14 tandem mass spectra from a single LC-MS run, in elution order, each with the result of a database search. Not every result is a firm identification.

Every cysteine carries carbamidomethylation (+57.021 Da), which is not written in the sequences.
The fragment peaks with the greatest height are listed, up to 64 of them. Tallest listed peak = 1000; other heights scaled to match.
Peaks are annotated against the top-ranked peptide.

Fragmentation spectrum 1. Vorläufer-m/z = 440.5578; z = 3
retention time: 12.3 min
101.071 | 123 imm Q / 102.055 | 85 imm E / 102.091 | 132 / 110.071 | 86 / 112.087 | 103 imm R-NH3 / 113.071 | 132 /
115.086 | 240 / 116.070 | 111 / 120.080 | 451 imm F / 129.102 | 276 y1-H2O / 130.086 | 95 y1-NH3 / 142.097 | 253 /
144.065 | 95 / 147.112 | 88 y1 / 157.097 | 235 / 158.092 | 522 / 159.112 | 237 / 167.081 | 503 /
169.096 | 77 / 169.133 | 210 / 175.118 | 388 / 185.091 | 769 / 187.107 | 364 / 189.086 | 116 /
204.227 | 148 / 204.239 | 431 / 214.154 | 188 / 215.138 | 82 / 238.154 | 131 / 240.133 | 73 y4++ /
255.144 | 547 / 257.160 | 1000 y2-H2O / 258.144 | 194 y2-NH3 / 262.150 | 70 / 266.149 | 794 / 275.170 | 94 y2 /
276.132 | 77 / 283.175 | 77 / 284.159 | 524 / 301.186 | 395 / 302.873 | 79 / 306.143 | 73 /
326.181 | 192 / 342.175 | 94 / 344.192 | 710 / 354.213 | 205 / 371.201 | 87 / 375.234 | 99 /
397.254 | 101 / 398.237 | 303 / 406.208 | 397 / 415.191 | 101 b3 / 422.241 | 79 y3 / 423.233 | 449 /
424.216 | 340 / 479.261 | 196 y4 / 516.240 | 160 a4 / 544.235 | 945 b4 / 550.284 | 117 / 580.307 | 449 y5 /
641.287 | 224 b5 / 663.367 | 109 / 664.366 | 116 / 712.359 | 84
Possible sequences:
- (+42.01)-DRTEPVTGFQK, uncertain

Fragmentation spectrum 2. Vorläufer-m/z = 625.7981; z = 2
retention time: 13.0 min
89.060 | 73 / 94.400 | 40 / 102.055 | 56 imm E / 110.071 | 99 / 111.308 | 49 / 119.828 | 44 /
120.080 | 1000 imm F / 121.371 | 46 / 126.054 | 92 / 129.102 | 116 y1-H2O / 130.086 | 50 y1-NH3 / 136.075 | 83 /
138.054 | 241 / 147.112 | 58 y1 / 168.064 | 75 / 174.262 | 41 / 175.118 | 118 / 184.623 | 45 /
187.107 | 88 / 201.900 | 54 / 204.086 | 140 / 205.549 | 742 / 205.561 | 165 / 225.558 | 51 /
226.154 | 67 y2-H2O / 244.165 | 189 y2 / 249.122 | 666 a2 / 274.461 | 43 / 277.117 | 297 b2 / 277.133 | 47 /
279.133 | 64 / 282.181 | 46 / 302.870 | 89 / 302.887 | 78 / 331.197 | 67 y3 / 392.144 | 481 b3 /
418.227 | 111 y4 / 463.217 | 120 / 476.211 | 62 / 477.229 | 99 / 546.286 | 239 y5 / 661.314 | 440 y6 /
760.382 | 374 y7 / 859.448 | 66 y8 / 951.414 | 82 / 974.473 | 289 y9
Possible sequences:
- FEDVVN(+0.98)QSSPK, probable
Calculated mass: 1249.5826 Da
Bonds covered: 9 of 10
Order taken from the database: F1-E2

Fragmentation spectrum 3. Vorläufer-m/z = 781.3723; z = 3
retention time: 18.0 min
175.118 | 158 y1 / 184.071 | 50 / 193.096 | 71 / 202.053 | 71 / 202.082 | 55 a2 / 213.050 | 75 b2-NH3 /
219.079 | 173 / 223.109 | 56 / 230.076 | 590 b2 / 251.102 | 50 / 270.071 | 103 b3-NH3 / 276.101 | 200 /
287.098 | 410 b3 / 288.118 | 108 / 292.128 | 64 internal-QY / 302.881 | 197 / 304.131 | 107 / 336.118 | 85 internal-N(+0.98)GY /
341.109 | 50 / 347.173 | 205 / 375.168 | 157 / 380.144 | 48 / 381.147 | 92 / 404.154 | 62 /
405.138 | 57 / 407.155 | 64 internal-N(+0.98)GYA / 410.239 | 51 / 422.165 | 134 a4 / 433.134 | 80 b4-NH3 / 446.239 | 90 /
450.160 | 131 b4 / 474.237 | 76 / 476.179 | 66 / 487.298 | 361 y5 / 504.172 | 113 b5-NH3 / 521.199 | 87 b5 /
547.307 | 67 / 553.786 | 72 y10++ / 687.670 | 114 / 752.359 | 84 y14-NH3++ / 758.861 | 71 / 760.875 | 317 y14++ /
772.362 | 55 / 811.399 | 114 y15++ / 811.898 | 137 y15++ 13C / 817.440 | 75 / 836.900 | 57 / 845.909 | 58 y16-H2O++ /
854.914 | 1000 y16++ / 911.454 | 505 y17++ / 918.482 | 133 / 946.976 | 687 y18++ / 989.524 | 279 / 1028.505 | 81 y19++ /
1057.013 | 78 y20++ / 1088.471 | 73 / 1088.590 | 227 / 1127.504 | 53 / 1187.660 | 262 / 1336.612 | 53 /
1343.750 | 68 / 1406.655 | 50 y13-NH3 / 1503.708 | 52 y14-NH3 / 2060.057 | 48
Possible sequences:
- NN(+0.98)GYAISTPTSEQYRGDGIAAR, favoured
- N(+0.98)NGYAISTPTSEQYRGDGIAAR, outside chance

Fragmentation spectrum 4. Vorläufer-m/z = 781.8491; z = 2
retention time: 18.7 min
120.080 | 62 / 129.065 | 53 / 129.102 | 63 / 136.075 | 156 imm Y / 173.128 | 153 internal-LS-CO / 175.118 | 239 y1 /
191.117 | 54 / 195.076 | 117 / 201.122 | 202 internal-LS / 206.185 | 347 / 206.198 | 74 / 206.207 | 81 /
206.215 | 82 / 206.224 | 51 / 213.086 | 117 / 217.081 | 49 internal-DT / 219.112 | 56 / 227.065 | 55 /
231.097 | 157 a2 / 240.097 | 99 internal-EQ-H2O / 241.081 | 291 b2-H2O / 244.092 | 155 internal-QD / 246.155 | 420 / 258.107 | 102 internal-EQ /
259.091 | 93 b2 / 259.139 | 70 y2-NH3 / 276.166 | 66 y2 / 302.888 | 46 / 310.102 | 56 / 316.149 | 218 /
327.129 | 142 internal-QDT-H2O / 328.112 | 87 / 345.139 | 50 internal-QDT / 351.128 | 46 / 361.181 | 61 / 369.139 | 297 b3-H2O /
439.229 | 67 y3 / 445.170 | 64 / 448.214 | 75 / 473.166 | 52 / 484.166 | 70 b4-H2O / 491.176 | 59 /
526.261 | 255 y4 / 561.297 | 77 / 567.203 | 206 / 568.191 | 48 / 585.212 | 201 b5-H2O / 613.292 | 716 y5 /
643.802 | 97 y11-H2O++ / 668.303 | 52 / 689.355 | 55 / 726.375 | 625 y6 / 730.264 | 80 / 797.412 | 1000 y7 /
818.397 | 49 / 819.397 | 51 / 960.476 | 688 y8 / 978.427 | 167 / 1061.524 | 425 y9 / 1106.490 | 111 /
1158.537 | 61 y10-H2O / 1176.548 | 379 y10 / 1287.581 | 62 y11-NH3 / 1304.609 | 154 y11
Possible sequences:
- Q(+0.98)EQDTYALSSYTR, probable
- QEQDTYALSSYTR isolated at M+1, outside chance
Calculated mass: 1561.6896 Da
Bonds covered: 11 of 12
Order taken from the database: Q1-E2

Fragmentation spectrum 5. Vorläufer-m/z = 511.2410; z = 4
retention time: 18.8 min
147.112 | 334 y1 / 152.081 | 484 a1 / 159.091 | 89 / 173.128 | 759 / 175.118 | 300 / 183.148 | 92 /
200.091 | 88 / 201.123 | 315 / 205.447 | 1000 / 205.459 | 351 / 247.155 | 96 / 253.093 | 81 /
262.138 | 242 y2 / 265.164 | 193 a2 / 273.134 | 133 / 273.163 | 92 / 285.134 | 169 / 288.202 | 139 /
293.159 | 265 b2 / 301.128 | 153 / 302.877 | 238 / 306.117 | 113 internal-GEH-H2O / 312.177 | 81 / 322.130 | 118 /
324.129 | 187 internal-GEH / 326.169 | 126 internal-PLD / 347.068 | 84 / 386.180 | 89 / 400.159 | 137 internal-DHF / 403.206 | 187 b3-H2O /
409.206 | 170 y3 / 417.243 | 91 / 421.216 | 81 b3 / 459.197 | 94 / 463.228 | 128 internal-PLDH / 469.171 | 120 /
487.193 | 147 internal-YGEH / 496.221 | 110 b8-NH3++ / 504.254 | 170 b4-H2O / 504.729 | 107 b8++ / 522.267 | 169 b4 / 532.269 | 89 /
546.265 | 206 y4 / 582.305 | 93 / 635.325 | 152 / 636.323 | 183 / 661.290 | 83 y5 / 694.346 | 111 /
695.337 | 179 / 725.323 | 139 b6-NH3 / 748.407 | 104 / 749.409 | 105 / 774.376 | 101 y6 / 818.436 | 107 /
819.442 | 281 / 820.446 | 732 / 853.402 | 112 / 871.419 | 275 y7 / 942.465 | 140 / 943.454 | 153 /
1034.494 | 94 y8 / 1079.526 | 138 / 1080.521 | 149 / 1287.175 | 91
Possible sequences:
- (+42.01)-HLQTYGEHYPLDHFDK, probable
Calculated mass: 2040.9330 Da
Bonds covered: 11 of 15
Order taken from the database: H1-L2, Y5-H8

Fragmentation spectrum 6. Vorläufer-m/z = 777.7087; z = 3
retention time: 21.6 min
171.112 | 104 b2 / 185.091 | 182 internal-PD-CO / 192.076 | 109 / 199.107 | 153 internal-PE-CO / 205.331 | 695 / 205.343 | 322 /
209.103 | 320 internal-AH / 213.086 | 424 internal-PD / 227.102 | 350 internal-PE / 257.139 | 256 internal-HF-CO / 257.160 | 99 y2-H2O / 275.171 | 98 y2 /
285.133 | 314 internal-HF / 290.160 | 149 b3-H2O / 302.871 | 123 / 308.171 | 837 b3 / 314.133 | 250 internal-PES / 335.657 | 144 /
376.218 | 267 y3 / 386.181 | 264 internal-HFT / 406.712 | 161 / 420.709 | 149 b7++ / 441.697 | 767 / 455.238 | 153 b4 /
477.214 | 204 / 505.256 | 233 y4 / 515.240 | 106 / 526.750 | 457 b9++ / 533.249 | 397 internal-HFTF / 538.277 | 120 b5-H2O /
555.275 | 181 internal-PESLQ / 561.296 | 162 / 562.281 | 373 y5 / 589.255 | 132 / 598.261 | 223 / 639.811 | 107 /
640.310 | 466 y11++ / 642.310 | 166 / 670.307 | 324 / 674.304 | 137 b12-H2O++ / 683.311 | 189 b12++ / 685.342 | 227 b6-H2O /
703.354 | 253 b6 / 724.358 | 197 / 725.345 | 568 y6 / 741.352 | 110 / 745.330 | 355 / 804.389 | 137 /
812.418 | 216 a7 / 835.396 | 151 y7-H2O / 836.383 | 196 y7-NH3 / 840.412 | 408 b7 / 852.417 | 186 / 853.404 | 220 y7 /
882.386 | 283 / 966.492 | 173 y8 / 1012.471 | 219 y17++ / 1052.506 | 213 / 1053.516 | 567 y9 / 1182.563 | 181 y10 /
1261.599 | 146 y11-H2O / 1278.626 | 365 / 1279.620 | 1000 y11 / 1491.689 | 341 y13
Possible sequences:
- VAHFTFHPDPESLQYGQ(+0.98)TQK, probable
Calculated mass: 2330.0968 Da
Bonds covered: 15 of 19
Order taken from the database: V1-A2, T5-F6, P8-D9, Q19-K20

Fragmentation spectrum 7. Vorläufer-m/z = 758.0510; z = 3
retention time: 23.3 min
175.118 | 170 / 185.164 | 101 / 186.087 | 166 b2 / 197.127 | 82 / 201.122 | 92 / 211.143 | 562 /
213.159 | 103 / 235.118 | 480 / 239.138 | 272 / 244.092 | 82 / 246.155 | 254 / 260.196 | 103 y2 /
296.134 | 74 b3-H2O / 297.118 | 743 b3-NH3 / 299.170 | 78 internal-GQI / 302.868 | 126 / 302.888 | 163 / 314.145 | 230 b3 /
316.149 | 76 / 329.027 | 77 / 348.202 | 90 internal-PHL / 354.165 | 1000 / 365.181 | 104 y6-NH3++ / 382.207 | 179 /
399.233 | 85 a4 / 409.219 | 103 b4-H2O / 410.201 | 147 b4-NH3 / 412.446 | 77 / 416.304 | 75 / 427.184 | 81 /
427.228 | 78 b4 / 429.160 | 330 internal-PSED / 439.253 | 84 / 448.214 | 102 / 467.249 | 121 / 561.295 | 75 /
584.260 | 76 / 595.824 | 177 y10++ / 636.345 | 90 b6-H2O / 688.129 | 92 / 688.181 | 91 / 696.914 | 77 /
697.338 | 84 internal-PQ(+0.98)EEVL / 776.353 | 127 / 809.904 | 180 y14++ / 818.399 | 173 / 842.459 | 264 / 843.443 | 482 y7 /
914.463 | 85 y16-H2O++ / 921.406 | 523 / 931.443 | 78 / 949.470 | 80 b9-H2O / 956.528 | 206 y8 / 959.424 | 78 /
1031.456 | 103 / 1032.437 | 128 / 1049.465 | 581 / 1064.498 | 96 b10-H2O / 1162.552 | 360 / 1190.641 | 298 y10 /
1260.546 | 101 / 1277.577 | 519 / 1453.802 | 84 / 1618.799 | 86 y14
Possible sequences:
- QGQIINPSEDPHLPQ(+0.98)EEVLK, favoured

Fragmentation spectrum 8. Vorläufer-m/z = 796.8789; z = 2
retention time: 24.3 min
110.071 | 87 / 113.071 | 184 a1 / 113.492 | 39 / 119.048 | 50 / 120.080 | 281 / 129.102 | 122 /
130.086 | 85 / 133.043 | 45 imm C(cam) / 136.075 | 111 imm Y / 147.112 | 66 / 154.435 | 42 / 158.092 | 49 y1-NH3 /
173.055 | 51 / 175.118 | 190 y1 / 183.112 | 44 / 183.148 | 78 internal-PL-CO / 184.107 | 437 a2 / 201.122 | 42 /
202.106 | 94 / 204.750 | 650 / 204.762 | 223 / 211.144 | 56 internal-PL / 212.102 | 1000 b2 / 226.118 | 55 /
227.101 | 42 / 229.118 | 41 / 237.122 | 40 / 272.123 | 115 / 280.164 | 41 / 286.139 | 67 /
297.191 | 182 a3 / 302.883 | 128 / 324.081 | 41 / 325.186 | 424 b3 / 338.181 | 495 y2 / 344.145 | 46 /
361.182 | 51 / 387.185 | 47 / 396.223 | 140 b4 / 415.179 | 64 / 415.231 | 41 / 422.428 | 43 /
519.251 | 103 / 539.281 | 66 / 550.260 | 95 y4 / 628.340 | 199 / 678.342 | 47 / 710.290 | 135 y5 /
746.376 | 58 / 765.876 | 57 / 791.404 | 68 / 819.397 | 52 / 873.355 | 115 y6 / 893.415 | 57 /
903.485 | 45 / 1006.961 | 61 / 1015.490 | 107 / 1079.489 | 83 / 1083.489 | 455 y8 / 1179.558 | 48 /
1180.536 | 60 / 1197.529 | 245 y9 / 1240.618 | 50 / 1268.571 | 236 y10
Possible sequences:
- (+26.02)-NALANPLYCPDYR, probable
Calculated mass: 1591.7453 Da
Bonds covered: 9 of 12
Order taken from the database: N1-A2, P6-L7, P10-D11

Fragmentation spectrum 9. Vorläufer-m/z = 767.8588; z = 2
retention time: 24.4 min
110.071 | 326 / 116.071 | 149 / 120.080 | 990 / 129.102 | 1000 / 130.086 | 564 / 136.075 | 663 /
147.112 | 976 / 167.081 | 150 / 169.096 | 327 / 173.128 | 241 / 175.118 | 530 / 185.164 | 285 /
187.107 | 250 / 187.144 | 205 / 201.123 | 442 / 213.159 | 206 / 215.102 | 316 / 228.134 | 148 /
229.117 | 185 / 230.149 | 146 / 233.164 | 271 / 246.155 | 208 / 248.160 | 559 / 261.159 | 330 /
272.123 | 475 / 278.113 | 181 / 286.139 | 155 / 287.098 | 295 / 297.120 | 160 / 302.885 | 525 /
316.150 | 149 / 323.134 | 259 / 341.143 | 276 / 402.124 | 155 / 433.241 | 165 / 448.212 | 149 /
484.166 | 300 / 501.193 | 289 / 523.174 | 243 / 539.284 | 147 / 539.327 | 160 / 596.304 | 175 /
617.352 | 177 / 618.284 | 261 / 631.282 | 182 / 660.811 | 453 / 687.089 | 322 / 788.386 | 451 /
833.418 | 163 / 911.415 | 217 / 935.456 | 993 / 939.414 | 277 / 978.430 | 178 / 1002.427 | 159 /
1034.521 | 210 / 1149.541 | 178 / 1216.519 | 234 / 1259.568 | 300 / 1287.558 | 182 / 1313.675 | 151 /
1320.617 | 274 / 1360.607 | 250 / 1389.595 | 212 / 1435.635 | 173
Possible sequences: no reliable match

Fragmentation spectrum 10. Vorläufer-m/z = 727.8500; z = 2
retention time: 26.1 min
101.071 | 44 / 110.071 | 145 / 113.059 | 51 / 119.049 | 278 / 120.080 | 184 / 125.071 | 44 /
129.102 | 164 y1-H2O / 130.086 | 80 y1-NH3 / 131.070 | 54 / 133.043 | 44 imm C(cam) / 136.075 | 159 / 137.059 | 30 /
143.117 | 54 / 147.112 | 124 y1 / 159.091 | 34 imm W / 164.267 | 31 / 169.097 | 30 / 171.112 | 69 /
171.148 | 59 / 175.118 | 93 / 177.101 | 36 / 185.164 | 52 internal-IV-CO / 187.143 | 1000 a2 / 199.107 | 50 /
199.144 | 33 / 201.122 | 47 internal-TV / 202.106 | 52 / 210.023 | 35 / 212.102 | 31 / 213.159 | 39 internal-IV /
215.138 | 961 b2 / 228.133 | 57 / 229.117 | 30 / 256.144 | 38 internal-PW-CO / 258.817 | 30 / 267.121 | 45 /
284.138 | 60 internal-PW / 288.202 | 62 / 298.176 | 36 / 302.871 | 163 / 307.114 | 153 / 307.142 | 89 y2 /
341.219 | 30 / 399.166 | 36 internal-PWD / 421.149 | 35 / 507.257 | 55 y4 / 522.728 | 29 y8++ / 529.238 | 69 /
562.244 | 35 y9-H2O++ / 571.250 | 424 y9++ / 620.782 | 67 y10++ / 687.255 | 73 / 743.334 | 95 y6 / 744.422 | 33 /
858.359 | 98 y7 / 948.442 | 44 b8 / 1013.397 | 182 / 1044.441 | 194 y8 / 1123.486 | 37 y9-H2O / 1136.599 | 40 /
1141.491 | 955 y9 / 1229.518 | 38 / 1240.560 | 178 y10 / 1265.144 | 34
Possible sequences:
- TIVPWDVDTVCK with a sodium ion in place of a proton (+21.982 Da) (unlocalised), probable

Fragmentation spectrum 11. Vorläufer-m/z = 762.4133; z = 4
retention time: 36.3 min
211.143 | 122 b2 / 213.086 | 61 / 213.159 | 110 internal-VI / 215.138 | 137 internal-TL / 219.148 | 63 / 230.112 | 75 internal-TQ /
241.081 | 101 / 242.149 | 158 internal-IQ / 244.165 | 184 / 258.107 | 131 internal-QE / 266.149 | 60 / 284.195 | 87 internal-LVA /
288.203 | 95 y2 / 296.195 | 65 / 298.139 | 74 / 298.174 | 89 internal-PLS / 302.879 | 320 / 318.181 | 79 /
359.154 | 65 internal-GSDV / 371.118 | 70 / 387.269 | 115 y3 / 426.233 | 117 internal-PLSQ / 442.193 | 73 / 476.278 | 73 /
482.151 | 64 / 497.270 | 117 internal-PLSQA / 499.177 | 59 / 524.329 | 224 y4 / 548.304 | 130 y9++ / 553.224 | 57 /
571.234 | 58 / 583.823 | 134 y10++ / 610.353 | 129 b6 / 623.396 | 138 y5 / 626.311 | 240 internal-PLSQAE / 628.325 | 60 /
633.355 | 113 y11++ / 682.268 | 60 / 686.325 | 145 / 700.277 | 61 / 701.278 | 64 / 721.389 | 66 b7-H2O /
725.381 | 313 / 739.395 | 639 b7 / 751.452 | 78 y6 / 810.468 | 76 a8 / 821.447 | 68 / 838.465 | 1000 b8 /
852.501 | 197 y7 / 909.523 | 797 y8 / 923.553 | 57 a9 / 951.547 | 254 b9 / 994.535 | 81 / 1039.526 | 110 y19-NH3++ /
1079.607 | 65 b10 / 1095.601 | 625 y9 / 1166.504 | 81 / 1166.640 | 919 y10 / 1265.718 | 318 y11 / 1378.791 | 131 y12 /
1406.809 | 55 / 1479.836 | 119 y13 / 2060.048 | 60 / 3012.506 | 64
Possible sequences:
- IPLSQAEVIQEGSDVTLVAWGTQVHVIR isolated at M+1, secure
Calculated mass: 3044.6295 Da
Bonds covered: 18 of 27
Order taken from the database: I1-P2, L3-A6, E11-V15, I27-R28

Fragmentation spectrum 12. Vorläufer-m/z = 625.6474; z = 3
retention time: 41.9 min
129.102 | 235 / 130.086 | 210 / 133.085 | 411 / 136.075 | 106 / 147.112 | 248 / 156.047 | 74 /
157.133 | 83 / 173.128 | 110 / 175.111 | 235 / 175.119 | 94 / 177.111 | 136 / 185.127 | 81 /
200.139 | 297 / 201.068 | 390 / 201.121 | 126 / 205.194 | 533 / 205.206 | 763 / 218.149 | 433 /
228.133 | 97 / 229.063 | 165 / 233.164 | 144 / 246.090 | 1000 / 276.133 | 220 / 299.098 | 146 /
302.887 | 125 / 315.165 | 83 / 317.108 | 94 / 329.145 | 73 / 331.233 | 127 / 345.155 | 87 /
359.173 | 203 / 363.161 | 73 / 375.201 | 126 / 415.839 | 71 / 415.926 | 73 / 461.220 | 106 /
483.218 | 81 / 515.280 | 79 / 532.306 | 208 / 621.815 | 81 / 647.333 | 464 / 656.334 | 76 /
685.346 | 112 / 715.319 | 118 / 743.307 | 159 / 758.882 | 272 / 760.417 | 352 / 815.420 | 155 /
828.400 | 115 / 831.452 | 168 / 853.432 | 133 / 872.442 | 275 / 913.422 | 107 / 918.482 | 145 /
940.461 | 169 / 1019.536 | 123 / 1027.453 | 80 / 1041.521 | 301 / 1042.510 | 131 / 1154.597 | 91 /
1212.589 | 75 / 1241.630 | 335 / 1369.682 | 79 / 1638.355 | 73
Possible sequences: unassigned

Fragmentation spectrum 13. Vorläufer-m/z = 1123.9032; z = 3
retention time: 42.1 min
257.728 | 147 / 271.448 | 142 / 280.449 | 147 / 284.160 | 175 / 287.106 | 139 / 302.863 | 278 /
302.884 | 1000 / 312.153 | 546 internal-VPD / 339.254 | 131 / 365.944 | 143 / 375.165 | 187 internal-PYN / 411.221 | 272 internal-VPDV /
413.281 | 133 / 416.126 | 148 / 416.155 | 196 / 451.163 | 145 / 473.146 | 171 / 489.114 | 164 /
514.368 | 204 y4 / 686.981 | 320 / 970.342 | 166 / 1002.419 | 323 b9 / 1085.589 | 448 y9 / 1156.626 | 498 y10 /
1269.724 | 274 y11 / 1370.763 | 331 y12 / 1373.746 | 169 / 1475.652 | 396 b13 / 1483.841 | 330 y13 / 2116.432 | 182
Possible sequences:
- ATM(+15.99)ESHLDTPYNVPDVVITIANNDIDLIIR isolated at M+1, probable
Calculated mass: 3367.6970 Da
Bonds covered: 8 of 29
Order taken from the database: A1-T9, P10-V13, P14-V17, N22-D26, L27-R30

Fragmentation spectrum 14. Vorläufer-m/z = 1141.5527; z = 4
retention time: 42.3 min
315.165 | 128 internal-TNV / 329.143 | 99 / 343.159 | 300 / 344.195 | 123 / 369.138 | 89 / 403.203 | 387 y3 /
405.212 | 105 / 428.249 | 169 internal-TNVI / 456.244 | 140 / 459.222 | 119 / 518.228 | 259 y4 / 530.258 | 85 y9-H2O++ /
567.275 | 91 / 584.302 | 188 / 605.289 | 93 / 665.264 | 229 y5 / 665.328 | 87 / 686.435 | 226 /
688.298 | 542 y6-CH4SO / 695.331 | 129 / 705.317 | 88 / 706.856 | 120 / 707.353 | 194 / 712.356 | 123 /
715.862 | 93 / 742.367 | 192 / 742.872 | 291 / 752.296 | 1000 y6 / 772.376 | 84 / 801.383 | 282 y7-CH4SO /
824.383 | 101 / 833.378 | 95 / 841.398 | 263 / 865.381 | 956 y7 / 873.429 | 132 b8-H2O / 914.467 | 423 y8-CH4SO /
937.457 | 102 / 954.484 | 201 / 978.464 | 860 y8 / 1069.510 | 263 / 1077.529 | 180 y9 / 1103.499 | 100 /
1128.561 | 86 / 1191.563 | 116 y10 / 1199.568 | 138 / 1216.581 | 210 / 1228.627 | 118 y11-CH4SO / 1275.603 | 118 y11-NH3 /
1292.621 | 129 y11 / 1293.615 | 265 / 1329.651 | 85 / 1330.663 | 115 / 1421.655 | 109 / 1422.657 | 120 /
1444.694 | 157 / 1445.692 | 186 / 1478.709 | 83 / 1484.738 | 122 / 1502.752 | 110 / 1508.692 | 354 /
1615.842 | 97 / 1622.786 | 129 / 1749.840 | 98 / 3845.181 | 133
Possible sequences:
- VDTLYGEIN(+0.98)FLKYLFDTELSQIQTHVSDTNVILSM(+15.99)DNNR, outside chance
- VDTLYGEINFLKYLFDTELSQIQTHVSDTNVILSM(+15.99)DNNR isolated at M+1, outside chance
- VDTLYGEINFLKYLFDTELSQIQ(+0.98)THVSDTNVILSM(+15.99)DNNR, outside chance
- VDTLYGEINFLKYLFDTELSQ(+0.98)IQTHVSDTNVILSM(+15.99)DNNR, outside chance

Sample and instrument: The biological source of the sample is Mus musculus. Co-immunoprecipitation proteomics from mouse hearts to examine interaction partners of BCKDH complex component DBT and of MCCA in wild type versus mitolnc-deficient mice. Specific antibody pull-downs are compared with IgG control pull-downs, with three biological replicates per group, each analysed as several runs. Sample conditions: treatment: anti-DBT antibody pull-down. The enzyme used for digestion was trypsin. Which instrument and fragmentation? Q Exactive and HCD.